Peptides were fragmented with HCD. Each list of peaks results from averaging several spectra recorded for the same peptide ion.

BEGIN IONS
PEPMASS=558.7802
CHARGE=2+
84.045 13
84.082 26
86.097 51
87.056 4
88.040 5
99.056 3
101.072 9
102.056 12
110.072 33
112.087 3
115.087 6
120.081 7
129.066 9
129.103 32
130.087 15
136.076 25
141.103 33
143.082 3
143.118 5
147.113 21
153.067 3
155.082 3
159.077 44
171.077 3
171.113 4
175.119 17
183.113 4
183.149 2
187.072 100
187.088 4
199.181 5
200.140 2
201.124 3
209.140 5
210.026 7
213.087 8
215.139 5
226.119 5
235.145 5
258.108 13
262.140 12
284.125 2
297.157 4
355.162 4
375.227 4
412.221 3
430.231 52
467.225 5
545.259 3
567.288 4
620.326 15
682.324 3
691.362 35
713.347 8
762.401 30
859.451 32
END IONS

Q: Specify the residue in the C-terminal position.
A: K = lysine.

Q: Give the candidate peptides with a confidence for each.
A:
* DAAPAAGSTLDK | 99%

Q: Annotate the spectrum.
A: 147.113 (y1) | 262.140 (y2) | 375.227 (y3) | 620.326 (y6) | 691.362 (y7) | 762.401 (y8) | 859.451 (y9) | 430.231 (y9²⁺) | 187.072 (b2) | 258.108 (b3) | 355.162 (b4) | 129.103 (y1-H2O) | 130.087 (y1-NH3) | 88.040 (a1) | 159.077 (a2) | 101.072 (int(AG-CO)) | 115.087 (int(AA-CO)) | 129.066 (int(AG)) | 143.082 (int(AA)) | 215.139 (int(TL)) | 297.157 (int(PAAG)) | 84.082 (immonium K-NH3) | 86.097 (immonium L/I)

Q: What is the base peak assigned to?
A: The identity of the m/z 187.072 peak is b2: the first 2 residues (DA), charge 1+.

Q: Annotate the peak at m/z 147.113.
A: The m/z 147.113 peak is y1, meaning the last residue (K), charge 1+.